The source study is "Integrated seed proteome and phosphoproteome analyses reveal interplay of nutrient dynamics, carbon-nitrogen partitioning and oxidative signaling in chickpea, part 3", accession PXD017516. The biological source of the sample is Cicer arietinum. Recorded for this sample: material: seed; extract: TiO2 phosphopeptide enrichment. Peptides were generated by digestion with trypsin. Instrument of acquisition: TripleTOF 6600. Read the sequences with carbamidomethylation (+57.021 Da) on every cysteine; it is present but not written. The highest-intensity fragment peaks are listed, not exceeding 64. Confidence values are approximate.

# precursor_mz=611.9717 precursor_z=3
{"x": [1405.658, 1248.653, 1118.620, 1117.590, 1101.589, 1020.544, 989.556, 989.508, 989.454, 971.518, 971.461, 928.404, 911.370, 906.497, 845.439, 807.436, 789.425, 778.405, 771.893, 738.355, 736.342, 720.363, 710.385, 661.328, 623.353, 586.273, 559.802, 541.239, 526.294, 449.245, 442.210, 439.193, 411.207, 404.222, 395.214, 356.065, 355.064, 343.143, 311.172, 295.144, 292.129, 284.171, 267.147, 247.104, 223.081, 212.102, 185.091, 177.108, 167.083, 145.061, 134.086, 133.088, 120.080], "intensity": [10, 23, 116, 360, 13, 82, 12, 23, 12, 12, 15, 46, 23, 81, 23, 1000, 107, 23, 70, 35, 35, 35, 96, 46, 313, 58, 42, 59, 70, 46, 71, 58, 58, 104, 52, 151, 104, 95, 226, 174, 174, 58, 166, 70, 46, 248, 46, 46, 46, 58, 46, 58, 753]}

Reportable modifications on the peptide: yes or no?
No.

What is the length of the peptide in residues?
Length: 16 residues.

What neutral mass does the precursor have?
That works out to 1832.893 Da: (m/z − 1.00728) × 3.

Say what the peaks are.
284.171 [y2] | 526.294 [y4] | 623.353 [y5] | 710.385 [y6] | 807.436 [y7] | 404.222 [y7++] | 906.497 [y8] | 1020.544 [y9] | 1117.590 [y10] | 1248.653 [y11] | 771.893 [y13++] | 845.439 [y14++] | 145.061 [b2] | 292.129 [b3] | 439.193 [b4] | 586.273 [b5] | 928.404 [b8] | 267.147 [y2-NH3] | 789.425 [y7-H2O] | 395.214 [y7-H2O++] | 911.370 [b8-NH3] | 167.083 [internal-PS-H2O] | 185.091 [internal-PS] | 212.102 [internal-PN] | 295.144 [internal-FF] | 311.172 [internal-PNV] | 343.143 [internal-MPN] | 442.210 [internal-FFF] | 661.328 [internal-PSPIEH] | 120.080 [immonium F]

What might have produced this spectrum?
SGFFFMPNVPSPIEHK, near certain, 99%

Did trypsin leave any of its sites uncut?
It has none.

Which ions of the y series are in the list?
y2, y4, y5, y6, y7, y8, y9, y10, y11, y13 and y14.

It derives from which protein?
Oil body-associated protein 1A (LOC101500351, A0A1S2YB75), residues 116 to 131.